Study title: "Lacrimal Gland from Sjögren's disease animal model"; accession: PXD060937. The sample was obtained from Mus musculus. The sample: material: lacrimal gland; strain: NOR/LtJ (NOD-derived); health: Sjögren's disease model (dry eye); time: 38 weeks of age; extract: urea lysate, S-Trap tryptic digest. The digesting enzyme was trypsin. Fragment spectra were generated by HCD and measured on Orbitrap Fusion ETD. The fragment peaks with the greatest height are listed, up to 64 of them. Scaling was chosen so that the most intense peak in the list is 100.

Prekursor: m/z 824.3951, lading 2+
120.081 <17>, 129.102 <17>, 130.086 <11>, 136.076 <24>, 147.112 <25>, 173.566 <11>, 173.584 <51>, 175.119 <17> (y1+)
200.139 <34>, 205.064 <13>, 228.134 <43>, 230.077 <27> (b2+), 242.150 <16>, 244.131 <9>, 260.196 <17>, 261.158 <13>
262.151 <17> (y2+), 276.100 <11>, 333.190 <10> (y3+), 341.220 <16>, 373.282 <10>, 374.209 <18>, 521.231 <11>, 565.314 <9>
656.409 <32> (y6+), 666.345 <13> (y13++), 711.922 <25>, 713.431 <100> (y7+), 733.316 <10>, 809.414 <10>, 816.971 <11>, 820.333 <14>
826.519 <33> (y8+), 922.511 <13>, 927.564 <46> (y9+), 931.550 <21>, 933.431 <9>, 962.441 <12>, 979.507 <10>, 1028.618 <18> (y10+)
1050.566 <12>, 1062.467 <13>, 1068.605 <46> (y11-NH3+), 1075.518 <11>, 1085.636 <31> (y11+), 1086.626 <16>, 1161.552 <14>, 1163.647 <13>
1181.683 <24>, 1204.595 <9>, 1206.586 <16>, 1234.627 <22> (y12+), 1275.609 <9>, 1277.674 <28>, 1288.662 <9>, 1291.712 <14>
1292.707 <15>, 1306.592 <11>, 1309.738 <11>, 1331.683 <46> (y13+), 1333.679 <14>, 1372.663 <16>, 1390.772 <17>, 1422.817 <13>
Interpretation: NDSPC(+45.99)GTTIGPILASR (confidence 0.99)
Molecular formula: C67H114N20O24S2; Mass error: +0.0 ppm; Matched intensity: 36%; Cleavages seen: 12 of 15; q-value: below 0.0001; Neutral mass: 1646.776 Da